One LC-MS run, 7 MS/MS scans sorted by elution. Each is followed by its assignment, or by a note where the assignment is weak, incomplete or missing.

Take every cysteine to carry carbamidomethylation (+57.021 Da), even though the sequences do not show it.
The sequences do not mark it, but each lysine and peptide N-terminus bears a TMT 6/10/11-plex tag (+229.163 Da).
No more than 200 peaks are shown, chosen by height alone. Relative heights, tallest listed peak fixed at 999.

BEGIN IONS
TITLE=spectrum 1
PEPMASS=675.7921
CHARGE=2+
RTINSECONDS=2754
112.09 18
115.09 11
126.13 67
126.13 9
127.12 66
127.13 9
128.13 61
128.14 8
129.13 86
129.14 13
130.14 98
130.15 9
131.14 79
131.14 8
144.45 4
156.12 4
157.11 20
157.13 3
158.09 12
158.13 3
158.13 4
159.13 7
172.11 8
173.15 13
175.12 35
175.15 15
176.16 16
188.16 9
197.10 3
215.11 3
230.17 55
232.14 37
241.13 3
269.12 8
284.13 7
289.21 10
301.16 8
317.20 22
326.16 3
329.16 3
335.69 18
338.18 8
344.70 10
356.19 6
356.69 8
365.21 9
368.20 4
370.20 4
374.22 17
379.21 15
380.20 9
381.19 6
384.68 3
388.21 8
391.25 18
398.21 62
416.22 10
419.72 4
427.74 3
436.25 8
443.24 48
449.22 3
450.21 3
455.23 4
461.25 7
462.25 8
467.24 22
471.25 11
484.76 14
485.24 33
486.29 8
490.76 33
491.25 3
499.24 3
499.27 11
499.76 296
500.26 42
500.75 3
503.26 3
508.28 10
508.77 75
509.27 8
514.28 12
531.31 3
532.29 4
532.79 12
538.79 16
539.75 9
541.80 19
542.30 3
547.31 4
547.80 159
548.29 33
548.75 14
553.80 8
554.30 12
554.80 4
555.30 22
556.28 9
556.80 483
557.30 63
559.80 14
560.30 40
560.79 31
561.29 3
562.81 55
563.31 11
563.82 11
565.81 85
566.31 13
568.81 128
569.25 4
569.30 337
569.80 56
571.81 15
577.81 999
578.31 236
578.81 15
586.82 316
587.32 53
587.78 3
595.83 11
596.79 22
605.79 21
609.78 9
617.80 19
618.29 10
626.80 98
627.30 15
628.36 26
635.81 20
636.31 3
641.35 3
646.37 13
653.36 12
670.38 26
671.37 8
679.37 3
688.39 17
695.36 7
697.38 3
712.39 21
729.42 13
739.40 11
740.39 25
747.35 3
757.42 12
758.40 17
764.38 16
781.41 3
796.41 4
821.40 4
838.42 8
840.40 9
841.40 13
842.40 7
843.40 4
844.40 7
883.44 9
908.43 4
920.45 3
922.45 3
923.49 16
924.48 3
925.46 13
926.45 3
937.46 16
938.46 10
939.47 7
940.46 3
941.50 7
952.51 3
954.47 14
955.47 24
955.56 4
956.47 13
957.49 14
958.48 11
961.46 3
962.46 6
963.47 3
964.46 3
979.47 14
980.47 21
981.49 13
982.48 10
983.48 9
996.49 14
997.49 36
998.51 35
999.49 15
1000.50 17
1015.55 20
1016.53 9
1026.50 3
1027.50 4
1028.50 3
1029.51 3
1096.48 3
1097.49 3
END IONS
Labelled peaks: y1 = 175.12, y2 = 232.14, y4 = 416.22, b1 = 317.20, b2 = 374.22, b5(2+) = 384.68, y1-H2O = 157.11, y1-NH3 = 158.09, y2-NH3 = 215.11, y3-H2O = 301.16, y4-H2O = 398.21, y5-H3PO4 = 485.24, y6-H3PO4 = 641.35, y7-H3PO4 = 712.39, y7-H3PO4(2+) = 356.69, b3-H3PO4 = 443.24, b4-H3PO4 = 514.28, b5-H3PO4 = 670.38, b5-H3PO4(2+) = 335.69, b9-H3PO4(2+) = 539.75, a1 = 289.21, p-H3PO4(2+) = 626.80, immonium R-NH3 = 112.09, whole tag = 230.17, tag reporter = 126.13, tag reporter = 126.13, tag reporter = 127.12, tag reporter = 127.13, tag reporter = 128.13, tag reporter = 128.14, tag reporter = 129.13, tag reporter = 129.14, tag reporter = 130.14, tag reporter = 130.15, tag reporter = 131.14, tag reporter = 131.14, p-H3PO4(2+) 13C = 627.30
Candidates:
1) SGS(+79.97)ARS(+79.97)PSGR 0.45
2) SGS(+79.97)ARSPS(+79.97)GR 0.40

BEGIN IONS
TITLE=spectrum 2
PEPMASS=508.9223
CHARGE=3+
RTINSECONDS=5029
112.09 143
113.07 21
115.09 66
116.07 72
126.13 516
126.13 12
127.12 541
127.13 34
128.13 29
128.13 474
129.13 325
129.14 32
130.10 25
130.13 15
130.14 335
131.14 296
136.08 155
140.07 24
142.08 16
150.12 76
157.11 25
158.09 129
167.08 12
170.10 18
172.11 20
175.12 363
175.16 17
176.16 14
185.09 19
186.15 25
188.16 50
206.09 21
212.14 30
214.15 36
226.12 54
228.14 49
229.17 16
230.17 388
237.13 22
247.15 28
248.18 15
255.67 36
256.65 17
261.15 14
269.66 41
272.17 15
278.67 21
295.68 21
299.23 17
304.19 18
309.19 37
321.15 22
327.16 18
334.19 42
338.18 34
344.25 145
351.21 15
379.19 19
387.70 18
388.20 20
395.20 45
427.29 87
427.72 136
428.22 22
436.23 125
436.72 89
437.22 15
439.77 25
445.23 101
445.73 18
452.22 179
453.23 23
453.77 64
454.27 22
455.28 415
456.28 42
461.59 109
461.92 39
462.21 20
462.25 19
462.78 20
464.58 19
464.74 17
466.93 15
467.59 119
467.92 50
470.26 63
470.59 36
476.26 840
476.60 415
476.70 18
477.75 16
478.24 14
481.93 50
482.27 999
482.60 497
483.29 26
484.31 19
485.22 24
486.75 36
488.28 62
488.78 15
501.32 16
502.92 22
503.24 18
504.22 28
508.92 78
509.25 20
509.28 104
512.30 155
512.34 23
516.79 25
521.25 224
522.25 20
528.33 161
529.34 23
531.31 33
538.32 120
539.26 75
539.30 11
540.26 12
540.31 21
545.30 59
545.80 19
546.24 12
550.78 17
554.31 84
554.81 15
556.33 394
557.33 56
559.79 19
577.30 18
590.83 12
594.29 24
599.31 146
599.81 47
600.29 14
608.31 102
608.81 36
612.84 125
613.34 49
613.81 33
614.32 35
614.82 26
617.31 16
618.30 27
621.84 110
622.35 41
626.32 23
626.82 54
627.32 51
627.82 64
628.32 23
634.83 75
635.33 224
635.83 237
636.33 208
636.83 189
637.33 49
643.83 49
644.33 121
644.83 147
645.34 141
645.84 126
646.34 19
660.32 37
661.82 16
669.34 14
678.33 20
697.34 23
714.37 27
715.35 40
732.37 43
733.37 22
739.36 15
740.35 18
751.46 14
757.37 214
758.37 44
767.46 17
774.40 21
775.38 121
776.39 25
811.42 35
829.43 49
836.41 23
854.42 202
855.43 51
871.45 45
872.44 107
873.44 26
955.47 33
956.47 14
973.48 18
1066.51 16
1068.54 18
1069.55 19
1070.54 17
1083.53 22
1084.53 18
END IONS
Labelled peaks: y1 = 175.12, y2 = 338.18, y3 = 395.20, y4 = 452.22, y8(2+) = 485.22, b2 = 455.28, b3 = 556.33, b6(2+) = 453.77, b9(2+) = 594.29, y1-H2O = 157.11, y1-NH3 = 158.09, y2-NH3 = 321.15, y5-H3PO4 = 521.25, y7-H3PO4 = 774.40, y7-H3PO4(2+) = 387.70, y8-H3PO4 = 871.45, y8-H3PO4(2+) = 436.23, y8-NH3(2+) = 476.70, y9-H3PO4(2+) = 486.75, y10-H3PO4(2+) = 550.78, b3-H2O = 538.32, b3-NH3 = 539.30, b7-H3PO4(2+) = 488.28, b8-H3PO4(2+) = 516.79, b9-H3PO4(2+) = 545.30, a1 = 299.23, a2 = 427.29, a3 = 528.33, p-H3PO4(3+) = 476.26, p-H2O(3+) = 502.92, p(3+) = 508.92, internal QTP = 327.16, internal PPR = 351.21, immonium R-NH3 = 112.09, immonium Y = 136.08, whole tag = 230.17, tag reporter = 126.13, tag reporter = 126.13, tag reporter = 127.12, tag reporter = 127.13, tag reporter = 128.13, tag reporter = 128.13, tag reporter = 129.13, tag reporter = 129.14, tag reporter = 130.13, tag reporter = 130.14, tag reporter = 131.14, y4 13C = 453.23, b6(2+) 13C = 454.27, b2 13C = 456.28, p-H3PO4(3+) 13C = 476.60, b7-H3PO4(2+) 13C = 488.78, p(3+) 13C = 509.25, y5-H3PO4 13C = 522.25, a3 13C = 529.34, b9-H3PO4(2+) 13C = 545.80, b3 13C = 557.33
Candidates:
1) PQTPPRS(+79.97)GGYR 0.95
Modifications: phosphorylation on S7
Monoisotopic mass: 1523.7449 Da
Error: +0.1 ppm
Share of listed intensity explained: 48%

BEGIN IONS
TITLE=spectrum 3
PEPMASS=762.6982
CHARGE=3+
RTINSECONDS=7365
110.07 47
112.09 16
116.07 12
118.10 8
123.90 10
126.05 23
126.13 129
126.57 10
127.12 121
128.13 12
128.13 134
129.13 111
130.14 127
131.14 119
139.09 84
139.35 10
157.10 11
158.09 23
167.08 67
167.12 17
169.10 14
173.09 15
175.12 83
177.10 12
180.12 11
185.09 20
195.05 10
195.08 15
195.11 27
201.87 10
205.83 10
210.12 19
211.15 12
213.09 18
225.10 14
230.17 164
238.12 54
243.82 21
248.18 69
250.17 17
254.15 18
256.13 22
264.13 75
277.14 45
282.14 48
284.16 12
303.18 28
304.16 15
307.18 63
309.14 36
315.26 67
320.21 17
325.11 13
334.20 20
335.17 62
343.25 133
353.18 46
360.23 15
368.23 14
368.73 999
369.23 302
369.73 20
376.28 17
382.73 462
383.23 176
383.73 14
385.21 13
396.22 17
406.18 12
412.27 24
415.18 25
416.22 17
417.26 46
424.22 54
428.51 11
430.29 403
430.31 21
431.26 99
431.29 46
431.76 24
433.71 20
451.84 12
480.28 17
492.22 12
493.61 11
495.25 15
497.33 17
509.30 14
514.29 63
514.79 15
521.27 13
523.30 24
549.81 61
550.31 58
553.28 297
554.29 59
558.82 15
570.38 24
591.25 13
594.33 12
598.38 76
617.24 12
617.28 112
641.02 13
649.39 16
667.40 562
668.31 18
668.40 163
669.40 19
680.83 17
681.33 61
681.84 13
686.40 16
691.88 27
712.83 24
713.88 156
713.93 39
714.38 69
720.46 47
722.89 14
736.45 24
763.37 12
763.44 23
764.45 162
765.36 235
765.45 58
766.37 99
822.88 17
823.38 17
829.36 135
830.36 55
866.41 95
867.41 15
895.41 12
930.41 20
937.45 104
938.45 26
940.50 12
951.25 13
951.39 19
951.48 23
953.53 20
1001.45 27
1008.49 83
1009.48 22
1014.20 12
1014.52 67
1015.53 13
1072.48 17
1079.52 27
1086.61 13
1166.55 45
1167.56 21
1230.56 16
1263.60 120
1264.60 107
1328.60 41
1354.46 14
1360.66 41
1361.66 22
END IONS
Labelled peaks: y1 = 175.12, y5 = 617.28, y5(2+) = 309.14, y7 = 829.36, y7(2+) = 415.18, y8 = 930.41, y9 = 1001.45, y10 = 1072.48, y12 = 1230.56, y14(2+) = 712.83, b1 = 343.25, b2 = 430.29, b4 = 598.38, y1-NH3 = 158.09, y4-CH4SO = 416.22, y5-CH4SO = 553.28, y5-CH4SO(2+) = 277.14, y6-CH4SO = 668.31, y7-CH4SO = 765.36, y7-H2O(2+) = 406.18, y8-CH4SO = 866.41, y9-CH4SO = 937.45, y9-H2O(2+) = 492.22, y10-CH4SO = 1008.49, y11-CH4SO = 1079.52, y12-CH4SO = 1166.55, y13-CH4SO = 1263.60, y14-CH4SO = 1360.66, y14-CH4SO(2+) = 680.83, b2-H2O = 412.27, b5-H3PO4 = 667.40, b6-H3PO4 = 764.45, a1 = 315.26, a4 = 570.38, internal SPA-H2O = 238.12, internal SPA = 256.13, internal PPS-H2O = 264.13, internal PPS = 282.14, internal PPSA = 353.18, internal PPSAA = 424.22, internal PPSAAA = 495.25, internal PPPSAA = 521.27, immonium H = 110.07, immonium R-NH3 = 112.09, whole tag = 230.17, tag reporter = 126.13, tag reporter = 127.12, tag reporter = 128.13, tag reporter = 128.13, tag reporter = 129.13, tag reporter = 130.14, tag reporter = 131.14, b2 13C = 431.29, y5-CH4SO 13C = 554.29, b5-H3PO4 13C = 668.40, b5-H3PO4 13C2 = 669.40, b6-H3PO4 13C = 765.45, y7-CH4SO 13C = 766.37, y7 13C = 830.36, y8-CH4SO 13C = 867.41, y9-CH4SO 13C = 938.45, y10-CH4SO 13C = 1009.48, y12-CH4SO 13C = 1167.56, y13-CH4SO 13C = 1264.60, y14-CH4SO 13C = 1361.66
Candidates:
1) ISPAS(+79.97)PPPSAAATPDHSM(+15.99)AR 0.99
Modifications: phosphorylation on S5 and oxidation on M18
Monoisotopic mass: 2285.0714 Da
Error: +0.6 ppm
Share of listed intensity explained: 55%

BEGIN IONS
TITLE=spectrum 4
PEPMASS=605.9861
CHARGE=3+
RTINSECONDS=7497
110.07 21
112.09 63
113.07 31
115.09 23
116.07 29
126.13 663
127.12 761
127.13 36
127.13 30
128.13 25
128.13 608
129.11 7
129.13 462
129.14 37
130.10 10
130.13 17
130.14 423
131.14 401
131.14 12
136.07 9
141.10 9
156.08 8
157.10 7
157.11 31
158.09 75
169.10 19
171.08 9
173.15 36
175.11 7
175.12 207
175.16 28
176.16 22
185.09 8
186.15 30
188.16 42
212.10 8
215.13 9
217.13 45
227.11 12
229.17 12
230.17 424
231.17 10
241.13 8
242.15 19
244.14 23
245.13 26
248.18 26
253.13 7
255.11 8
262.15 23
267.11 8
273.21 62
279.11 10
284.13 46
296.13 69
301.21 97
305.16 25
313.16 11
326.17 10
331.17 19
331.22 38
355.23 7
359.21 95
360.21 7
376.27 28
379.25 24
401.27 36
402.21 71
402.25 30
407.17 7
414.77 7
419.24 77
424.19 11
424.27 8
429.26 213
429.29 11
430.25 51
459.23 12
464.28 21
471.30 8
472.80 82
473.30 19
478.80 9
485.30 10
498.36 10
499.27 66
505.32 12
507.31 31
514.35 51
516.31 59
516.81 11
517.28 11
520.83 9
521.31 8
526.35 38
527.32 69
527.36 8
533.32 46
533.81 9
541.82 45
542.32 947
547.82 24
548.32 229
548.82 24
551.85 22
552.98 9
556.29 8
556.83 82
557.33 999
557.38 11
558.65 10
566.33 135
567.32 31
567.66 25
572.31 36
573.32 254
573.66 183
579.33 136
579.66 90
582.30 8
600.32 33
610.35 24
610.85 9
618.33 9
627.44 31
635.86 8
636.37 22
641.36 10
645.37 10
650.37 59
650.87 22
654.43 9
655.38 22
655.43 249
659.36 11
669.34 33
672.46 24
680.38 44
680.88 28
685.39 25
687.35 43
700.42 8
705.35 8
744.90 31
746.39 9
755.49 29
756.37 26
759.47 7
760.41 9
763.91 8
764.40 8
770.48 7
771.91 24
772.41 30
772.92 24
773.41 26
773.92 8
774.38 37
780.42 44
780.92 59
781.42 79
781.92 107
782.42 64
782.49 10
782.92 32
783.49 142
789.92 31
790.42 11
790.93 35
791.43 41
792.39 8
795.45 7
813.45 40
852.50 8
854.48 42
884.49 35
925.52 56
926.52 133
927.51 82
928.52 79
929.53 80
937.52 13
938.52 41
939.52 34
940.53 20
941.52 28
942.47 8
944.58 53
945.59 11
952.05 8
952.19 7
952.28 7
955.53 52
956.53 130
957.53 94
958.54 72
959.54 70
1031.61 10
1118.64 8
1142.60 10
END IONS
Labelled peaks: y1 = 175.12, y3 = 419.24, y5(2+) = 424.27, y6 = 944.58, y6(2+) = 472.80, y7 = 1031.61, y7(2+) = 516.31, y8 = 1118.64, y9(2+) = 610.35, b1 = 359.21, b2 = 430.25, y1-H2O = 157.11, y1-NH3 = 158.09, y2-NH3 = 305.16, y3-NH3 = 402.21, y4-NH3 = 759.47, y6-NH3(2+) = 464.28, y7-H2O(2+) = 507.31, y11-H3PO4(2+) = 680.38, b3-H3PO4 = 499.27, b5-H3PO4 = 687.35, b6-H3PO4 = 774.38, b8-H3PO4 = 942.47, b9-H3PO4(2+) = 650.37, a1 = 331.22, a2 = 402.25, p-H3PO4(3+) = 573.32, immonium R-NH3 = 112.09, immonium R = 129.11, whole tag = 230.17, tag reporter = 126.13, tag reporter = 127.12, tag reporter = 127.13, tag reporter = 127.13, tag reporter = 128.13, tag reporter = 128.13, tag reporter = 129.13, tag reporter = 129.14, tag reporter = 130.13, tag reporter = 130.14, tag reporter = 131.14, tag reporter = 131.14, whole tag 13C = 231.17, b1 13C = 360.21, y6(2+) 13C = 473.30, y7(2+) 13C = 516.81, p-H3PO4(3+) 13C = 573.66, y9(2+) 13C = 610.85, b9-H3PO4(2+) 13C = 650.87, y11-H3PO4(2+) 13C = 680.88, y6 13C = 945.59
Candidates:
1) EAS(+79.97)TSSPAKPFR 0.85
Modifications: phosphorylation on S3
Monoisotopic mass: 1814.9334 Da
Error: +1.7 ppm
Share of listed intensity explained: 45%

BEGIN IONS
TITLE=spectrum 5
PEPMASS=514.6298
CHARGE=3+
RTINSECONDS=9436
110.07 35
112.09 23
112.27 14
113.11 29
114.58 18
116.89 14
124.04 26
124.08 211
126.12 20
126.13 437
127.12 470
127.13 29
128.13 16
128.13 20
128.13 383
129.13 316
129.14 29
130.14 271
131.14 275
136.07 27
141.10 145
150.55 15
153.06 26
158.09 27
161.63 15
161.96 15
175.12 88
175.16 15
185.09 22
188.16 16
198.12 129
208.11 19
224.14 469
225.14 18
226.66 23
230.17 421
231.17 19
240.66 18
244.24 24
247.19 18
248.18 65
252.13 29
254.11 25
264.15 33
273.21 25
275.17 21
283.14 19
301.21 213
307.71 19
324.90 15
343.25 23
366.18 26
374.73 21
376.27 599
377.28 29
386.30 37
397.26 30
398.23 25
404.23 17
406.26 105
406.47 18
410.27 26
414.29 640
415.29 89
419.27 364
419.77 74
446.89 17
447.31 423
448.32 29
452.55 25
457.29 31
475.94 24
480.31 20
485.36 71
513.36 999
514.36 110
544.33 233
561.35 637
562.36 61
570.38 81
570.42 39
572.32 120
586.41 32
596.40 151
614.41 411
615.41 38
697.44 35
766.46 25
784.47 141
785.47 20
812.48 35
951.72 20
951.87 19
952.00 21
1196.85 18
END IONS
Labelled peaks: y1 = 376.27, y2 = 447.31, y3 = 561.35, b1 = 301.21, b2 = 414.29, b4 = 614.41, y3-NH3 = 544.33, b4-H2O = 596.40, b5-H2O = 697.44, b6-H3PO4 = 784.47, a1 = 273.21, a2 = 386.30, a3 = 485.36, a4 = 586.41, whole tag = 230.17, tag reporter = 126.12, tag reporter = 126.13, tag reporter = 127.12, tag reporter = 127.13, tag reporter = 128.13, tag reporter = 128.13, tag reporter = 128.13, tag reporter = 129.13, tag reporter = 129.14, tag reporter = 130.14, tag reporter = 131.14, whole tag 13C = 231.17, y1 13C = 377.28, b2 13C = 415.29, y2 13C = 448.32, y3 13C = 562.36, b4 13C = 615.41, b6-H3PO4 13C = 785.47
Candidates:
1) ALVTTS(+79.97)VNAK 0.65
2) ALVTT(+79.97)SVNAK 0.35

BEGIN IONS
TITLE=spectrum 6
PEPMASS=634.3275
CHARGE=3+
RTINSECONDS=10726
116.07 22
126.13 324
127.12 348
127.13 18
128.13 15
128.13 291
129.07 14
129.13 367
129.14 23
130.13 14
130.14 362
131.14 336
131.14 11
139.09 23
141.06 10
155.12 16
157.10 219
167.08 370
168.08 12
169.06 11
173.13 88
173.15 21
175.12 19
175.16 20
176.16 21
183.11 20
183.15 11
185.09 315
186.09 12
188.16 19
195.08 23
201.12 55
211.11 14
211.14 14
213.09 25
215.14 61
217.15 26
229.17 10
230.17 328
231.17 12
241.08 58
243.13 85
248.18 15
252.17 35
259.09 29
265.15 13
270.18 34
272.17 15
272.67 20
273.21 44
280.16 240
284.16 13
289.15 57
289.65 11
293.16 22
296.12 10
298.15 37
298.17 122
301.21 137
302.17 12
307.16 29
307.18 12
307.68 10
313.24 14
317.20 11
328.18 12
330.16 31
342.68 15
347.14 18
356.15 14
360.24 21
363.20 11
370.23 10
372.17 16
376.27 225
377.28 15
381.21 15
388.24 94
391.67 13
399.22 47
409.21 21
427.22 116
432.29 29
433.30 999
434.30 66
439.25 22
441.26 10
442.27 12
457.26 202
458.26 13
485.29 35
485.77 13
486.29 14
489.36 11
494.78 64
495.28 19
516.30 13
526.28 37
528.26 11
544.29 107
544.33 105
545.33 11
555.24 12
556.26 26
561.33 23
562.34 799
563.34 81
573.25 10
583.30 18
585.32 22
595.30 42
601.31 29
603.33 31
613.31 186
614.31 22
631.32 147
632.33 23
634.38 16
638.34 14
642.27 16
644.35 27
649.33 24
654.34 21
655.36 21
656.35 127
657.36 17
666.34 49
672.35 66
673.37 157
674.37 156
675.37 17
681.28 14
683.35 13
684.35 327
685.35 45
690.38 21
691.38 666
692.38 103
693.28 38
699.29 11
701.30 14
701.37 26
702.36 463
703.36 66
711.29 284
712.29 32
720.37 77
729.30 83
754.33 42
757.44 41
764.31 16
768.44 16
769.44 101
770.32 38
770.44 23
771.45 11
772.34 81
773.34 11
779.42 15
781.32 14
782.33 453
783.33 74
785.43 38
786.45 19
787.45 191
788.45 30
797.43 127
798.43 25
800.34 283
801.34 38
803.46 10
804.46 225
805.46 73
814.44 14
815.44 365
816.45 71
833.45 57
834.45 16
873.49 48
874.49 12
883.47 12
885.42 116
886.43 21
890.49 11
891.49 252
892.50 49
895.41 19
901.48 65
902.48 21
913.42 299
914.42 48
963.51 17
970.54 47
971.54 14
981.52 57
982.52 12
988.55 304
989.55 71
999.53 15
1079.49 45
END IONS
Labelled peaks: y1 = 376.27, y2 = 433.30, y2(2+) = 217.15, y3 = 562.34, y4 = 691.38, y5 = 804.46, y6 = 891.49, y7 = 988.55, y7(2+) = 494.78, b1 = 301.21, b2 = 388.24, b3 = 555.24, b4 = 642.27, b5 = 729.30, b6 = 800.34, b7 = 913.42, y3-H2O = 544.33, y3-H2O(2+) = 272.67, y4-H2O = 673.37, y5-H2O = 786.45, y6-H2O = 873.49, y7-H2O = 970.54, y7-H2O(2+) = 485.77, b2-H2O = 370.23, b3-H3PO4 = 457.26, b4-H3PO4 = 544.29, b5-H3PO4 = 631.32, b5-H2O = 711.29, b6-H3PO4 = 702.36, b6-H2O = 782.33, b7-H3PO4 = 815.44, b7-H2O = 895.41, b9-H3PO4 = 999.53, b9-H2O = 1079.49, a1 = 273.21, a2 = 360.24, a5 = 701.30, a6 = 772.34, a7 = 885.42, internal PS-CO = 157.10, internal PS-H2O = 167.08, internal SL-CO = 173.13, internal SL-H2O = 183.11, internal LP-CO = 183.15, internal PS = 185.09, internal SL = 201.12, internal LP = 211.14, internal LE-CO = 215.14, internal EE-H2O = 241.08, internal LE = 243.13, internal EE = 259.09, internal LPS-H2O = 280.16, internal LPS = 298.17, internal SLE = 330.16, internal LEE = 372.17, internal PSLE = 427.22, internal PSLEE = 556.26, whole tag = 230.17, tag reporter = 126.13, tag reporter = 127.12, tag reporter = 127.13, tag reporter = 128.13, tag reporter = 128.13, tag reporter = 129.13, tag reporter = 129.14, tag reporter = 130.13, tag reporter = 130.14, tag reporter = 131.14, tag reporter = 131.14, internal PS-H2O 13C = 168.08, internal PS 13C = 186.09, whole tag 13C = 231.17, y1 13C = 377.28, y2 13C = 434.30, b3-H3PO4 13C = 458.26, y7(2+) 13C = 495.28, y3-H2O 13C = 545.33, y3 13C = 563.34, b5-H3PO4 13C = 632.33, y4 13C = 692.38, b6-H3PO4 13C = 703.36, b5-H2O 13C = 712.29, a6 13C = 773.34, b6-H2O 13C = 783.33, b6 13C = 801.34, y5 13C = 805.46, b7-H3PO4 13C = 816.45, y6-H2O 13C = 874.49, a7 13C = 886.43, y6 13C = 892.50, b7 13C = 914.42, y7-H2O 13C = 971.54, y7 13C = 989.55
Candidates:
1) ASS(+79.97)SSALPSLEEGK 0.80
2) ASSS(+79.97)SALPSLEEGK 0.15

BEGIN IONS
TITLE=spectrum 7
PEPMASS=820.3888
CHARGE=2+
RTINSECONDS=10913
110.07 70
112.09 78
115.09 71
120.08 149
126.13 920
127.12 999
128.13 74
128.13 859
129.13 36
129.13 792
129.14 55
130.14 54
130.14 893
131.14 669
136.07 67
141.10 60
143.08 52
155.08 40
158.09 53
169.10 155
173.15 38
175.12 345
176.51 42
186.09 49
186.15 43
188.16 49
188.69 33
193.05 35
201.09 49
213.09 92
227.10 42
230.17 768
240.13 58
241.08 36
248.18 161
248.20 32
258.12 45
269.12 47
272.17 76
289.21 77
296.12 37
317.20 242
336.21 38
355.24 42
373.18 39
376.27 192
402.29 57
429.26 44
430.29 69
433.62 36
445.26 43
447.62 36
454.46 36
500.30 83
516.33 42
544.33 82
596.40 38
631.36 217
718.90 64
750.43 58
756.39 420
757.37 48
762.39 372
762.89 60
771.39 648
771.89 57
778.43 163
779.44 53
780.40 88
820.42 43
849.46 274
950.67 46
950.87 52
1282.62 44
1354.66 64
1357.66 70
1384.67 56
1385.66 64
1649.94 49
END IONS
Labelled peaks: y1 = 175.12, b1 = 317.20, b2 = 430.29, b3 = 544.33, b4 = 631.36, b5 = 778.43, b6 = 849.46, y1-NH3 = 158.09, y3-NH3 = 373.18, a1 = 289.21, a2 = 402.29, a3 = 516.33, a5 = 750.43, p-H3PO4(2+) = 771.39, immonium R-NH3 = 112.09, immonium F = 120.08, whole tag = 230.17, tag reporter = 126.13, tag reporter = 127.12, tag reporter = 128.13, tag reporter = 128.13, tag reporter = 129.13, tag reporter = 129.13, tag reporter = 129.14, tag reporter = 130.14, tag reporter = 130.14, tag reporter = 131.14, p-H3PO4(2+) 13C = 771.89
Candidates:
1) SINSFASS(+79.97)FSQR 0.65
2) SINSFAS(+79.97)SFSQR 0.30

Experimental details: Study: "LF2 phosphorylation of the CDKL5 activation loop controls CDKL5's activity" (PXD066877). The specimen is from Chlamydomonas reinhardtii. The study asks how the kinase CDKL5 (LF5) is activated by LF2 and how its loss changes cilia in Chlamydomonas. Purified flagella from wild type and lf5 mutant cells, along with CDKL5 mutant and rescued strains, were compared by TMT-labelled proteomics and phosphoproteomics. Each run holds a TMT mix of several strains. The sample: method: TMT 6-plex, Q Exactive Plus. The proteins were cleaved with trypsin. Which fragmentation method? HCD.